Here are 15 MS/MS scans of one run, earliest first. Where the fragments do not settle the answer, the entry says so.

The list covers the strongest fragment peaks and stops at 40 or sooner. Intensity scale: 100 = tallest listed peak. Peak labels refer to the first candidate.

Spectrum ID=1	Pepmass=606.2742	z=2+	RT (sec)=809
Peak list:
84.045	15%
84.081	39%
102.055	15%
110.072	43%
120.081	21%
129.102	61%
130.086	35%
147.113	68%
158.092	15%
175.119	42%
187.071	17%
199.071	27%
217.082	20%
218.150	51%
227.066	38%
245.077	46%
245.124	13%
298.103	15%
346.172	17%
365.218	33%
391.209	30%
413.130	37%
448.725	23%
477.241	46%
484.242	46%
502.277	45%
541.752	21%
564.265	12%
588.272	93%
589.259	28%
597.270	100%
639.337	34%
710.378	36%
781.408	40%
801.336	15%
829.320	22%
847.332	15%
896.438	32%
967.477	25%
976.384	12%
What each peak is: no ion series assigned
Proposed sequence: no peptide assigned

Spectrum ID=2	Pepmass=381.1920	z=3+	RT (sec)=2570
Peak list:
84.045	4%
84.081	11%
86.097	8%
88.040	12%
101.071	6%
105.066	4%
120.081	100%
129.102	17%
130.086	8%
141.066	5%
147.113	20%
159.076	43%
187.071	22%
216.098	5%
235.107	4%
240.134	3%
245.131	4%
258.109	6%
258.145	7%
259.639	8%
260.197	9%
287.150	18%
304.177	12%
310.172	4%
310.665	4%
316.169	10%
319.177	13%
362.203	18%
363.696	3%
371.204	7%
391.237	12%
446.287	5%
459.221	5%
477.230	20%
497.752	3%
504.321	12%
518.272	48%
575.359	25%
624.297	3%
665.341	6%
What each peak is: 147.113: y1 +K | 362.203: y3 +SQ | 477.230: y4 +D | 624.297: y5 +F | 497.752: y8^2+ +RVD | 304.177: b2 +FR | 518.272: b4 +VD | 259.639: b4^2+ | 665.341: b5 +F | 129.102: y1-18 | 130.086: y1-17 | 258.145: y2-17 | 459.221: y4-18 | 287.150: b2-17 | 216.098: int SQ | 371.204: int RVD | 84.045: imm. Q-17 | 84.081: imm. K-17 | 88.040: imm. D | 101.071: imm. Q | 120.081: imm. F
Proposed sequence: FRVDFDSQK [0.99]
Monoisotopic mass: 1140.5564 Da

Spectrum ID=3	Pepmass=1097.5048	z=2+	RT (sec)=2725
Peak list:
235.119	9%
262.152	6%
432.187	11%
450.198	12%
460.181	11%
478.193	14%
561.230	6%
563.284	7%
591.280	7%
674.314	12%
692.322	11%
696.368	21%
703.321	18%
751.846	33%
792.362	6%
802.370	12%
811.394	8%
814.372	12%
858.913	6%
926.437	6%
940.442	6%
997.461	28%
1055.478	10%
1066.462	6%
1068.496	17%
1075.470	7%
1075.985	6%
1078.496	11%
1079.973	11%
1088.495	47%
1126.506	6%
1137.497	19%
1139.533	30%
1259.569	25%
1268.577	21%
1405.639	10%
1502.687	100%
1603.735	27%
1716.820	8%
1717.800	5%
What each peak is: 262.152: y2 +SR | 696.368: y6 | 811.394: y7 +D | 940.442: y8 +E | 997.461: y9 +G | 1068.496: y10 +A | 1139.533: y11 +A | 1268.577: y12 +E | 1405.639: y13 +H | 703.321: y13^2+ | 1502.687: y14 +P | 751.846: y14^2+ | 1603.735: y15 +T | 802.370: y15^2+ | 1716.820: y16 +I | 858.913: y16^2+ | 478.193: b5 | 591.280: b6 +I | 692.322: b7 +T | 926.437: b9 +PH | 1055.478: b10 +E | 1126.506: b11 +A | 460.181: b5-18 | 674.314: b7-18 | 450.198: a5 | 563.284: a6 | 1088.495: precursor-18^2+ | 235.119: int PH
Proposed sequence: EAGGYITPHEAAGEDATYVSR [0.99]
Monoisotopic mass: 2192.9974 Da

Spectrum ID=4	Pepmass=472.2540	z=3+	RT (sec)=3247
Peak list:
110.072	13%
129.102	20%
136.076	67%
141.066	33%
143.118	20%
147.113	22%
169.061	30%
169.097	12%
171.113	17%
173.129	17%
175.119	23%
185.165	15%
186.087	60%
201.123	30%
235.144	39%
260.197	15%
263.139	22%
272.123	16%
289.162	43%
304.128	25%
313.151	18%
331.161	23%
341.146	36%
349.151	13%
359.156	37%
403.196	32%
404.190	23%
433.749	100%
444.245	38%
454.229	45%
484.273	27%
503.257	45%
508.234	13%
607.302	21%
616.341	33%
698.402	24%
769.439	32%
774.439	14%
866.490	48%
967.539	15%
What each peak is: 175.119: y1 +R | 289.162: y2 +N | 404.190: y3 +D | 503.257: y4 +V | 616.341: y5 +I
Proposed sequence: TNEPVGSIIVDNR as its M+1 isotope [0.75]

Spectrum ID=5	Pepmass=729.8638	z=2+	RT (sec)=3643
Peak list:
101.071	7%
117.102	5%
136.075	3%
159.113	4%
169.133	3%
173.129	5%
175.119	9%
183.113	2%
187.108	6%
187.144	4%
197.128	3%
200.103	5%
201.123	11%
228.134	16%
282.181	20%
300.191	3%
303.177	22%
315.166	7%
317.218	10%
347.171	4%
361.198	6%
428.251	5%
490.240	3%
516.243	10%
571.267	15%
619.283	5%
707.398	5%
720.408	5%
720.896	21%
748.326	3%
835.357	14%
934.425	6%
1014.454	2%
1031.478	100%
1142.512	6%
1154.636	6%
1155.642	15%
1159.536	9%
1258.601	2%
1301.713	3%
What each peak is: no ion series assigned
Proposed sequence: no reliable match

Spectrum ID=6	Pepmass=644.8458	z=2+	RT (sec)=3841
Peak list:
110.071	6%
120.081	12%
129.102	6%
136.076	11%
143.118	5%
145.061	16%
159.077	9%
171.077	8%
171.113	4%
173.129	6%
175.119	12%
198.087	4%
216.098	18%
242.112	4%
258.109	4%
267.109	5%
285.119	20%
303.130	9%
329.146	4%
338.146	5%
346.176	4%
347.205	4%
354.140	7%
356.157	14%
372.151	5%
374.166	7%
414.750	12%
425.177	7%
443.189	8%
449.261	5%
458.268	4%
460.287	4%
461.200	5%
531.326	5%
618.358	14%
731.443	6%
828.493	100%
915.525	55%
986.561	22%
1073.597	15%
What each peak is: no ion series assigned
Proposed sequence: unknown

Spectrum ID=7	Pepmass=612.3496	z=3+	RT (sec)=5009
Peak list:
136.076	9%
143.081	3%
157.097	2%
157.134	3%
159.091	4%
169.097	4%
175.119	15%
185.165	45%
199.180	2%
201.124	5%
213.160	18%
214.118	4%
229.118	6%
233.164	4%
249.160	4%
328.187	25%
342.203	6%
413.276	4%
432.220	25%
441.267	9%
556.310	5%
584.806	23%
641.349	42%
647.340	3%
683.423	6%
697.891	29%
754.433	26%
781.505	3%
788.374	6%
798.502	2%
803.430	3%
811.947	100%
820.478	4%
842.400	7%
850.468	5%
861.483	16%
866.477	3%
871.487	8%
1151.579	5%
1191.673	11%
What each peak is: no ion series assigned
Proposed sequence: none found

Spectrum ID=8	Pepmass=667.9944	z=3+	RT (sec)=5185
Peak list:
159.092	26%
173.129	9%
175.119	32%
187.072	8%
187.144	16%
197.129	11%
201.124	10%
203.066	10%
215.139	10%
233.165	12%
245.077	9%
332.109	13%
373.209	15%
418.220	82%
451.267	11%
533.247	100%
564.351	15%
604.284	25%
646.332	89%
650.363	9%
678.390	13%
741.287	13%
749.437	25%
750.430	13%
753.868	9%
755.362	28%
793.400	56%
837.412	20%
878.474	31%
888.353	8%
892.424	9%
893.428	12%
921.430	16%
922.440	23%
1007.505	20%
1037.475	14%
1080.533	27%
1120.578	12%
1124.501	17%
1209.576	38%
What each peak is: no ion series assigned
Proposed sequence: not identified

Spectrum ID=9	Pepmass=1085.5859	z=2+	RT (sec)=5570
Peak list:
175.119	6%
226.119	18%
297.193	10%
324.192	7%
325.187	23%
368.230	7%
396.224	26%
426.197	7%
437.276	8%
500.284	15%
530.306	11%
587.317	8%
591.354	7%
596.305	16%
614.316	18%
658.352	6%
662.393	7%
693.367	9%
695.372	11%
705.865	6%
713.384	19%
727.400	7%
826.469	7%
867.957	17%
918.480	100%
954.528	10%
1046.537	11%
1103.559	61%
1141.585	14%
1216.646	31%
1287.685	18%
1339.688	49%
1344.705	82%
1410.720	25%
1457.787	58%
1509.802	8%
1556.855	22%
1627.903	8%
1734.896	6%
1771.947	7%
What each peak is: 175.119: y1 +R | 530.306: y5 | 918.480: y9 | 1046.537: y10 +Q | 1103.559: y11 +G | 1216.646: y12 +L | 1287.685: y13 +A | 1344.705: y14 +G | 1457.787: y15 +L | 1556.855: y16 +V | 1627.903: y17 +A | 1771.947: y19 +GS | 614.316: b7 | 713.384: b8 +V | 826.469: b9 +L | 954.528: b11 +GA | 596.305: b7-18 | 695.372: b8-18
Proposed sequence: VGLEGSAVLGALGQP[Oxidation]GAFGANLR [0.50]

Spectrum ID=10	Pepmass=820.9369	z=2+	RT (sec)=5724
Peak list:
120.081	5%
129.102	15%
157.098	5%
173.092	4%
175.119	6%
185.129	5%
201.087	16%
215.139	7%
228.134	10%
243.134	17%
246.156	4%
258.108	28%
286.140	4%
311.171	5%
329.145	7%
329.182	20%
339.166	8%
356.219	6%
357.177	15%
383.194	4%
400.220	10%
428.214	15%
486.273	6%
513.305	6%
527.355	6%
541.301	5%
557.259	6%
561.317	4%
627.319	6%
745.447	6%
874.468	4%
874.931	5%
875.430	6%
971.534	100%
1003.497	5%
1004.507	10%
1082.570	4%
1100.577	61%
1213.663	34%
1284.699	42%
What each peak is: no ion series assigned
Proposed sequence: unassigned

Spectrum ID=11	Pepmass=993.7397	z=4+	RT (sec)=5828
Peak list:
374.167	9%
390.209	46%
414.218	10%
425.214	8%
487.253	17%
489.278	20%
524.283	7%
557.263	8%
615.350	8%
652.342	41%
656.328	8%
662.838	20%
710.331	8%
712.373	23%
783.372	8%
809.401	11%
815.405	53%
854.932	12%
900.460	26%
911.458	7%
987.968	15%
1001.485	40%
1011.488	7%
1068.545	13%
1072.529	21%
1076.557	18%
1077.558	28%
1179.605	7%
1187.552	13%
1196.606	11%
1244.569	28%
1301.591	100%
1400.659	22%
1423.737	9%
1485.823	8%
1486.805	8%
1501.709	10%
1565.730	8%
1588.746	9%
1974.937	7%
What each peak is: 390.209: y3 +SQR | 489.278: y4 +V | 652.342: y5 +Y | 815.405: y6 +Y | 1001.485: y7 +W | 1072.529: y8 +A | 1187.552: y9 +D | 1244.569: y10 +G | 1301.591: y11 +G | 1400.659: y12 +V | 1501.709: y13 +T | 1588.746: y14 +S | 1974.937: y18 | 987.968: y18^2+ | 374.167: b4 | 487.253: b5 +I | 615.350: b6 +K | 900.460: b9 +PGM | 414.218: int KPGM
Proposed sequence: STGQIKPGMAAQQVM[Oxidation]TVLGT[Dehydrated]PSTTSTVGGDAWYYVSQR [0.15] or STGQIKPGMAAQQVM[Oxidation]T[Dehydrated]VLGTPSTTSTVGGDAWYYVSQR [0.15]
Positional isomers that this scan does not fully resolve.

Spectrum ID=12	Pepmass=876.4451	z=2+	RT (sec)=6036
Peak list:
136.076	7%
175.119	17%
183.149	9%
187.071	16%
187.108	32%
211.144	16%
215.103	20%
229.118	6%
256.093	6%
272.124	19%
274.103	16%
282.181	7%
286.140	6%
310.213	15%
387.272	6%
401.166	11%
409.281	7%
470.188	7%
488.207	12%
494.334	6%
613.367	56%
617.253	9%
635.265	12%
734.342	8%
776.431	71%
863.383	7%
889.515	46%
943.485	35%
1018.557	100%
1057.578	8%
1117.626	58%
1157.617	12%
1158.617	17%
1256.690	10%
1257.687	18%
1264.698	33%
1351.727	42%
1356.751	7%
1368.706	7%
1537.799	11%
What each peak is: no ion series assigned
Proposed sequence: unassigned

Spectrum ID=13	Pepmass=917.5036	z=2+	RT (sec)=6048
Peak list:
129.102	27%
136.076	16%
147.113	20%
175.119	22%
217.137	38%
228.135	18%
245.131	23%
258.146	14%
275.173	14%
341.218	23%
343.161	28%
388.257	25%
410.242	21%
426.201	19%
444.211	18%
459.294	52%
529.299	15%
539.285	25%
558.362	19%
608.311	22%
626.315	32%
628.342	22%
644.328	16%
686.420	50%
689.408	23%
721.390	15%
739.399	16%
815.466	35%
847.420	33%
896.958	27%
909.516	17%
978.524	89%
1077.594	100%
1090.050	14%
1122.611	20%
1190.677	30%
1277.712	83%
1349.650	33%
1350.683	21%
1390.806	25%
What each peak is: 147.113: y1 +K | 275.173: y2 +Q | 388.257: y3 +L | 459.294: y4 +A | 558.362: y5 +V | 686.420: y7 +GA | 815.466: y8 +E | 978.524: y9 +Y | 1077.594: y10 +V | 1190.677: y11 +I | 1277.712: y12 +S | 1390.806: y13 +L | 228.135: b3 +AGV | 343.161: b4 +D | 444.211: b5 +T | 644.328: b7 +LS | 129.102: y1-18 | 258.146: y2-17 | 426.201: b5-18 | 539.285: b6-18 | 626.315: b7-18 | 739.399: b8-18 | 136.076: imm. Y
Proposed sequence: AGVDTLSIVYEGAVALQK [0.99]
Monoisotopic mass: 1832.9884 Da

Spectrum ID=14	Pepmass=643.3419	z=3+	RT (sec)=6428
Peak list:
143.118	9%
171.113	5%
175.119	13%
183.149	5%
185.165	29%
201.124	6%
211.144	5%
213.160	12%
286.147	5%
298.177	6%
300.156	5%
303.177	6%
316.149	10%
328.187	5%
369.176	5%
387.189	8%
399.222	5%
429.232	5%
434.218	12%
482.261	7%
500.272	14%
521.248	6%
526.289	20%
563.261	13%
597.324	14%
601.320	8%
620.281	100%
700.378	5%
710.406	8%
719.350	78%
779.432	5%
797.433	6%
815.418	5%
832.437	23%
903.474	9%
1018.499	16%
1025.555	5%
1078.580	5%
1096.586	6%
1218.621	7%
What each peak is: 719.350: y6 | 832.437: y7 +I | 903.474: y8 +A | 1018.499: y9 +D | 1218.621: y11 +SL | 213.160: b2 +IV | 328.187: b3 +D | 429.232: b4 +T | 500.272: b5 +A | 597.324: b6 +P | 710.406: b7 +L | 797.433: b8 +S | 1025.555: b10 +LD | 1096.586: b11 +A | 482.261: b5-18 | 779.432: b8-18 | 1078.580: b11-18 | 185.165: a2 | 183.149: int PL-28 | 201.124: int LS | 211.144: int PL | 298.177: int PLS | 300.156: int LDA | 316.149: int VDT | 387.189: int VDTA | 526.289: int PLSLD
Proposed sequence: IVDTAPLSLDAIIAEMQQ [0.99]
Monoisotopic mass: 1926.9972 Da

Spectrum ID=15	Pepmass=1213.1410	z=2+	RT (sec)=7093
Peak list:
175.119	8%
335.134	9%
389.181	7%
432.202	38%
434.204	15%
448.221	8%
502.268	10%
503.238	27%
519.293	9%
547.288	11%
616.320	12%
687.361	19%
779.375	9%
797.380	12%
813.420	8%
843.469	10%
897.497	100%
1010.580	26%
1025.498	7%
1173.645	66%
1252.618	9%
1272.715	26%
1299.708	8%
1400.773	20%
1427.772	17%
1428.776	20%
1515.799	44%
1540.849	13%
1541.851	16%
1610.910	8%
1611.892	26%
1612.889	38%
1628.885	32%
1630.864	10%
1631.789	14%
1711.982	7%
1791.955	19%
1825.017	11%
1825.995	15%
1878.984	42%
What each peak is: no ion series assigned
Proposed sequence: no reliable match

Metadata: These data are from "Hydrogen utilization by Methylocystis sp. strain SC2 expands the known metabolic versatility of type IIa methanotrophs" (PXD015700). The specimen is from Methylocystis hydrogenophila. The study tests whether the type IIa methanotroph Methylocystis sp. strain SC2 can use hydrogen together with methane to raise biomass and protein yield. Cultures were grown at different CH4/O2 ratios with or without added H2, and their proteomes were compared by label-free proteomics. Sample details: strain: SC2; material: cells. Digestion of the proteins employed trypsin. These spectra were measured on Q Exactive.